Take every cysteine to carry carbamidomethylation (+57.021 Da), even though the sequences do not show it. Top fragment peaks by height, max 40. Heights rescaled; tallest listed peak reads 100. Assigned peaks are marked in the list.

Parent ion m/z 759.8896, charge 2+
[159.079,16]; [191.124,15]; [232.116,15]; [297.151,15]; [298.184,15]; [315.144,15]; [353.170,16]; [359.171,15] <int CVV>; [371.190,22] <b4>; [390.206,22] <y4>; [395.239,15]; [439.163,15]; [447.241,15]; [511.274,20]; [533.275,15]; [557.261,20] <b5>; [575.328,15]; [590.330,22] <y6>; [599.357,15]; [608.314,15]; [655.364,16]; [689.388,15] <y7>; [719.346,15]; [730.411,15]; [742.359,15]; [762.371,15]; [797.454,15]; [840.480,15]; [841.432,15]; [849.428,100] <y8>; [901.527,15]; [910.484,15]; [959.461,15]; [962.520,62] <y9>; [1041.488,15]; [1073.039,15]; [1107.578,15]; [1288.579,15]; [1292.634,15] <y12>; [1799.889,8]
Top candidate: (+42.01)-ALSGWICVVTGASR
ID confidence: near certain
Formula: C66H107N19O20S; Precursor mass error: -0.9 ppm; Matched intensity: 39%; Backbone bonds with an ion: 7 of 13; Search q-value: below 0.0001; Residues whose order the peaks leave open: A1-L2, S3-G4, V9-T10, G11-R14

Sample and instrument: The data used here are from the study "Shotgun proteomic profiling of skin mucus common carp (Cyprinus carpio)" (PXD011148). Organism(s): Cyprinus carpio. Experimental condition: material: skin mucus; treatment: Ichthyophthirius multifiliis exposure by cohabitation; time: 1 day post-exposure; group: exposed 1 day. Digest: trypsin. Data were collected on TripleTOF 5600.